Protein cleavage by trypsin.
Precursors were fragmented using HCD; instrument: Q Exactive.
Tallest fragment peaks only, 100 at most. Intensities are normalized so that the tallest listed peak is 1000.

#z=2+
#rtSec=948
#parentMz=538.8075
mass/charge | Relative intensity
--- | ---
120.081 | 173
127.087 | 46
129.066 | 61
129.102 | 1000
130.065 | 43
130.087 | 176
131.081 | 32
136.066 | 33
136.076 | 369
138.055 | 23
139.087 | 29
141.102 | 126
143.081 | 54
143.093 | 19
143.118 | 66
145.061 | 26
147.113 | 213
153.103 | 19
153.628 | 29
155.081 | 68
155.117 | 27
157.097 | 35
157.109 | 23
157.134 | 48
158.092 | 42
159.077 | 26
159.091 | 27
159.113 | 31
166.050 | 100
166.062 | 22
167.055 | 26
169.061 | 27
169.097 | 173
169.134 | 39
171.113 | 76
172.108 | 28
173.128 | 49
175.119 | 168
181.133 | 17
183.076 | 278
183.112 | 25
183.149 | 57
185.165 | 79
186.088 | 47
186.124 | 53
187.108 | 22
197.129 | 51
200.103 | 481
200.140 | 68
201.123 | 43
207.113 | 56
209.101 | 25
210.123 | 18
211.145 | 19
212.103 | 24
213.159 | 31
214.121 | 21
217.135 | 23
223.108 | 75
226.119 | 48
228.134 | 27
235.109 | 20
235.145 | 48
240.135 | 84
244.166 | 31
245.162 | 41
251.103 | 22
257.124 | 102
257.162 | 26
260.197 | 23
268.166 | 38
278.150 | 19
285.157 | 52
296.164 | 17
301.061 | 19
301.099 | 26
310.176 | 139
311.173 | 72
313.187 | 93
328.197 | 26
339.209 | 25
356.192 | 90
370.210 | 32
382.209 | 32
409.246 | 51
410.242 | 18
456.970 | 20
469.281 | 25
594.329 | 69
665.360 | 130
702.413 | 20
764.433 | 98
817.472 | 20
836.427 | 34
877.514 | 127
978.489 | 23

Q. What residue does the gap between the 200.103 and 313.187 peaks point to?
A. Difference 113.084, in line with leucine or isoleucine (L/I) (residue mass 113.084).

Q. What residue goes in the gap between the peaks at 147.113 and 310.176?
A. Gap: 163.063 | Match: tyrosine (Y) | Residue mass: 163.063

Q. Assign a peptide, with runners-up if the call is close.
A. AQLVAGQVYK
Conf.: 99%
Lower-ranked matches: none

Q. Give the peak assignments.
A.
129.102: y1-H2O
200.103: b2
136.076: imm Y
183.076: b2-NH3
147.113: y1
130.087: y1-NH3
310.176: y2
665.360: y6
877.514: y8
257.124: internal AGQ
764.433: y7
313.187: b3
356.192: internal VAGQ
594.329: y5
285.157: internal GQV
409.246: y3
172.108: a2
228.134: internal VAG
296.164: b3-NH3